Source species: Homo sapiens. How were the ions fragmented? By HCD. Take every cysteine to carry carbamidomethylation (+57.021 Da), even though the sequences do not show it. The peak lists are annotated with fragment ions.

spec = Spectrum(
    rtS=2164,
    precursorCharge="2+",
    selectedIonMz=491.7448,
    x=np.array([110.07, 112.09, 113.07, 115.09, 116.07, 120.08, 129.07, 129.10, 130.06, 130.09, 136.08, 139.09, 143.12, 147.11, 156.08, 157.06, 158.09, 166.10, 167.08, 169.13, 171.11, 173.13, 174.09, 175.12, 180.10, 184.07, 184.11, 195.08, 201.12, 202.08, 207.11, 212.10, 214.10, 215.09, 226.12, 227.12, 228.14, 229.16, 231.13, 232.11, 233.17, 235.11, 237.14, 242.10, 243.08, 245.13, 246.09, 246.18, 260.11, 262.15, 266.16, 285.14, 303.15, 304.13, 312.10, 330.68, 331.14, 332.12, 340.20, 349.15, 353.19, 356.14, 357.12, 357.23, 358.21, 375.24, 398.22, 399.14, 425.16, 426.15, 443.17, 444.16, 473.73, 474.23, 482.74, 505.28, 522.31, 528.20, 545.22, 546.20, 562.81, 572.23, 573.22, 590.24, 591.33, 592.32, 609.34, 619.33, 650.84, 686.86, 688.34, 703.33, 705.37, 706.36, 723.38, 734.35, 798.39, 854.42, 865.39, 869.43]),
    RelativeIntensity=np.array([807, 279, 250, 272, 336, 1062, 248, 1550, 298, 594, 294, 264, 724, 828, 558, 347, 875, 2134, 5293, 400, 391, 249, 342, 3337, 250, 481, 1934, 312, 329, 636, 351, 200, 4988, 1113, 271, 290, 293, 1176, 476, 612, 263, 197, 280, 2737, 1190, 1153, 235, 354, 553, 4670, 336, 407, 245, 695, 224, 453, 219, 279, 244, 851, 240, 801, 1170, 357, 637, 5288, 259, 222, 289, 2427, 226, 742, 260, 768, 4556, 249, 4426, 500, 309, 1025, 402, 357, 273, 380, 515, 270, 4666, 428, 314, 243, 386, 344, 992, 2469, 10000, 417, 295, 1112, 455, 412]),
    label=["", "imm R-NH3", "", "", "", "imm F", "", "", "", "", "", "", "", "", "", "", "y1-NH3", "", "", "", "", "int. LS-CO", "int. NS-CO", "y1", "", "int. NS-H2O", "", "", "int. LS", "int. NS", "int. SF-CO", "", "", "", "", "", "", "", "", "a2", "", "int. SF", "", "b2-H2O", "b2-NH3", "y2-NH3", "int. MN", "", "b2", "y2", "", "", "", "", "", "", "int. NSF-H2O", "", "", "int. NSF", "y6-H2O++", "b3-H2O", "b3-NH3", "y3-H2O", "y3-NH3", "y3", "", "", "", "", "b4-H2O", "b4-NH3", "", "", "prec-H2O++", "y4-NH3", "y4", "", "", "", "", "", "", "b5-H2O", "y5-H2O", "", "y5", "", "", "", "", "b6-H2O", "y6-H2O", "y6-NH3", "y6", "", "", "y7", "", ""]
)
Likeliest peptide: QMNSFLSR, high
PTMs: none
Calculated mass: 981.4702 Da
Precursor error: +4.9 ppm
Matched intensity: 59%
Backbone bonds with an ion: 7 of 7
Protein match: Exocyst complex component 3 (EXOC3, O60645)
Order not shown by the fragments: none